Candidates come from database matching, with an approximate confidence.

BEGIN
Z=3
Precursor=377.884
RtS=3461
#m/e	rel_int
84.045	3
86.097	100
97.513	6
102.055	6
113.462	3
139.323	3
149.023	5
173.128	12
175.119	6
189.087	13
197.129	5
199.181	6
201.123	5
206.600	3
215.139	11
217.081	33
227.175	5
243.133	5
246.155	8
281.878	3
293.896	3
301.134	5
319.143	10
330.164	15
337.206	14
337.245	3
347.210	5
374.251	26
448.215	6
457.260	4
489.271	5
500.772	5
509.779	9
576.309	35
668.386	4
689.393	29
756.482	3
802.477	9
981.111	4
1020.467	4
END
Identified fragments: 86.097 Imm-L/I; 576.309 y5+; 217.081 int(SE); 689.393 y6+; 374.251 y3+; 330.164 b3+; 189.087 int(SE-CO); 173.128 a2+; 215.139 int(EL-CO); 802.477 y7+; 509.779 y9++; 102.055 Imm-E; 199.181 int(LL-CO); 227.175 int(LL); 201.123 b2+; 500.772 y9-H2O++; 243.133 int(EL); 457.260 y8-H2O++; 84.045 Imm-E-H2O
Peptide: LSELLSDARK
Estimated probability: 0.99
Molecular formula: C48H86N14O17
Share of listed intensity explained: 75%
Order not shown by the fragments: S6-D7, A8-K10

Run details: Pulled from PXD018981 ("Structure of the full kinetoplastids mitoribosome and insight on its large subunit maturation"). Species listed for the study: Leishmania tarentolae and Trypanosoma cruzi cruzi. Enzyme used for proteolysis: trypsin. The peptides were measured on Q Exactive.